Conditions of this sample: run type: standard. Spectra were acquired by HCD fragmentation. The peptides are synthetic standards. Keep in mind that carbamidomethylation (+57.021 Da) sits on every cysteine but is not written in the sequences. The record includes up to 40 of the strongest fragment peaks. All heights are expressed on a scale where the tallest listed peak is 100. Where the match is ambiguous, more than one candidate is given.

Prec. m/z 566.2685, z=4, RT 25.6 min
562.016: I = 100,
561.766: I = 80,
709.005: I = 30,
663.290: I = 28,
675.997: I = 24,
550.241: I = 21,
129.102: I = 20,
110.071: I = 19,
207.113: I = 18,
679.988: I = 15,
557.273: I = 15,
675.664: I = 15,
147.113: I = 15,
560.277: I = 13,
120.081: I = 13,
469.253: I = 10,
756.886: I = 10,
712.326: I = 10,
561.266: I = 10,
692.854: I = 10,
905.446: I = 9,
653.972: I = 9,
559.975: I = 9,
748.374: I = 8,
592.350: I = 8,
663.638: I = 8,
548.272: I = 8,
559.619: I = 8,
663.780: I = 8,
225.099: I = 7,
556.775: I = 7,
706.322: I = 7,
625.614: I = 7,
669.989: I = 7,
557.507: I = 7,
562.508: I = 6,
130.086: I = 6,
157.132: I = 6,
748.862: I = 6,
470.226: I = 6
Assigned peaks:
ion	m/z
y1	147.113
y5	592.350
y8 2+	469.253
y17 3+	679.988
y18 3+	709.005
b2	225.099
b8 2+	470.226
b9 2+	550.241
b11 2+	663.290
b16 3+	625.614
y1-H2O	129.102
y1-NH3	130.086
parent-H2O 4+	561.766
parent-NH3 4+	562.016
Imm-H	110.071
Imm-F	120.081
First choice: HSGERPFQCPECGKGFLQK [0.90]
Precursor mass error: -0.9 ppm | Matched intensity: 62% | Bond coverage: 8 of 18 | Precursor neutral mass: 2261.045 Da